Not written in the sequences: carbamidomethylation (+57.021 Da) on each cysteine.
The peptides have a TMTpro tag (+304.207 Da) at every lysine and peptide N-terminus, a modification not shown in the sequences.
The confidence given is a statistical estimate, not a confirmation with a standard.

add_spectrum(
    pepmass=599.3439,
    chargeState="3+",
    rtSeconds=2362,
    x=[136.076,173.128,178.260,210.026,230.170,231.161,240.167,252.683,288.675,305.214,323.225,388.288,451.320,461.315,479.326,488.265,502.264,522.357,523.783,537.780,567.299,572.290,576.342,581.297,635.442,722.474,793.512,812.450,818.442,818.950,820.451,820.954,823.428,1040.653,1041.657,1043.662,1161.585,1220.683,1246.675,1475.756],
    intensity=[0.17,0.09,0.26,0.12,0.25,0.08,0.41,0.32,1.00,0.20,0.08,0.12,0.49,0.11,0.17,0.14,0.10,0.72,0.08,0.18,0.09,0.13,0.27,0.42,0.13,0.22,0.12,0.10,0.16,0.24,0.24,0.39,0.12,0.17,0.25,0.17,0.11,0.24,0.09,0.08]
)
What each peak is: 451.320 [y1], 522.357 [y2], 635.442 [y3], 722.474 [y4], 793.512 [y5], 1220.683 [y8], 461.315 [b1], 231.161 [b1++], 576.342 [b2], 288.675 [b2++], 502.264 [b5++], 537.780 [b6++], 1161.585 [b7], 581.297 [b7++], 823.428 [b4-NH3], 572.290 [b7-H2O++], 136.076 [imm(Y)], 305.214 [intact tag]
Best candidate: RN[+0.9840]TYYASIAK (99%)
PTMs: deamidation on N2
Molecular formula: C69[13C]14H132N16[15N]4O23
Error: -1.5 ppm
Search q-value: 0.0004
From protein: Medium-chain specific acyl-CoA dehydrogenase, mitochondrial (Acadm, P45952)
Position in protein: 349-358
Species: Mus musculus
Order not shown by the fragments: T3-Y5

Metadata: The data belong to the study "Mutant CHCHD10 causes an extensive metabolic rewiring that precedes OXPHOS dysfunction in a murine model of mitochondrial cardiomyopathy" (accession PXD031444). Sample: Mus musculus. Recorded for this sample: material: heart. Protease: trypsin. Spectra were acquired by HCD fragmentation; the instrument was Orbitrap Fusion Lumos.